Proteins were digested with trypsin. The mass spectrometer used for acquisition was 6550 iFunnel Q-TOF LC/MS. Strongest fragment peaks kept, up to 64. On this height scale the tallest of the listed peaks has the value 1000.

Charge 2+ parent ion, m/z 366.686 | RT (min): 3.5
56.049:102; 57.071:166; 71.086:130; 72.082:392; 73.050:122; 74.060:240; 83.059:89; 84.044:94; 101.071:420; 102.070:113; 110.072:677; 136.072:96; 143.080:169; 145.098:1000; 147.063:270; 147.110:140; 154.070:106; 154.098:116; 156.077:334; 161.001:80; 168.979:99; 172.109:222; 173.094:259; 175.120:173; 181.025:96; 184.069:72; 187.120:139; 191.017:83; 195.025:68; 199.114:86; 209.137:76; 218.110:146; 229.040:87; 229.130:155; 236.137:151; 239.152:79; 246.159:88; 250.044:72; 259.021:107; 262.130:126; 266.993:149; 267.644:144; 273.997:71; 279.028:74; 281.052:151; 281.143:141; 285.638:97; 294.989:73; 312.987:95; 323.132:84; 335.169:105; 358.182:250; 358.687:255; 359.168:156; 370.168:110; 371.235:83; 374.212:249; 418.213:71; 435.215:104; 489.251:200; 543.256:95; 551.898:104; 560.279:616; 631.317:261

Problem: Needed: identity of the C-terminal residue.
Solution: Arginine, R.

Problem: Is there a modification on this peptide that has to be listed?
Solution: No.

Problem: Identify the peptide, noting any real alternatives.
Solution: TAADQAR (99%)

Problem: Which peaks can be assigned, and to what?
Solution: a1 (74.060) | Q-NH3 immonium (84.044) | Q immonium (101.071) | a2 (145.098) | b2 (173.094) | y1 (175.120) | y2-NH3 (229.130) | y2 (246.159) | y3 (374.212) | y4 (489.251) | y5-NH3 (543.256) | y5 (560.279) | y6 (631.317)

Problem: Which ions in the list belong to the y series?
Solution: y1, y2, y3, y4, y5 and y6.